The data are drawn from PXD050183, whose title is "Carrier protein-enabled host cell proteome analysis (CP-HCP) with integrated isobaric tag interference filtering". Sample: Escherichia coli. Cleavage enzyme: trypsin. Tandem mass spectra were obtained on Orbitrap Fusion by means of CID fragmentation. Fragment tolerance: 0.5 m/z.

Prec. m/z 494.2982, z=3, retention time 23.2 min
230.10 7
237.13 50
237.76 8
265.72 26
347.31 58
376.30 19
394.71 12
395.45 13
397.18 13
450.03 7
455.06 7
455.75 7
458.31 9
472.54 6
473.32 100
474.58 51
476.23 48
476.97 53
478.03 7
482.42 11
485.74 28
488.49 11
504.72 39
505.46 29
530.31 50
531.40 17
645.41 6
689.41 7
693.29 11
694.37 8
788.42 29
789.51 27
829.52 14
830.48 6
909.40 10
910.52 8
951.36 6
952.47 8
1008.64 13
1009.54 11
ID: EHIPVLVYGPK[TMT6plex]
Estimated confidence: 0.99
Could also be: none close
PTMs: a TMT 6/10/11-plex tag on K11
Chemical formula: C68[13C]4H114N15[15N]O17
Monoisotopic mass: 1479.8652 Da
Bonds covered: 5 of 10
Source protein: Phosphopentomutase (deoB, P0A6K8)
Residues: 362-372
Annotation:
230.10 7 ?
237.13 50 y2++
237.76 8 ?
265.72 26 y3++
347.31 58 y4++
376.30 19 y1
394.71 12 b7++
395.45 13 ?
397.18 13 y5++
450.03 7 ?
455.06 7 ?
455.75 7 ?
458.31 9 ?
472.54 6 ?
473.32 100 y2
474.58 51 ?
476.23 48 b8++
476.97 53 ?
478.03 7 ?
482.42 11 ?
485.74 28 ?
488.49 11 precursor-H2O+++
504.72 39 b9++
505.46 29 ?
530.31 50 y3
531.40 17 y3 iso1
645.41 6 ?
689.41 7 b6
693.29 11 y4
694.37 8 ?
788.42 29 b7
789.51 27 ?
829.52 14 ?
830.48 6 ?
909.40 10 ?
910.52 8 ?
951.36 6 b8
952.47 8 ?
1008.64 13 b9
1009.54 11 ?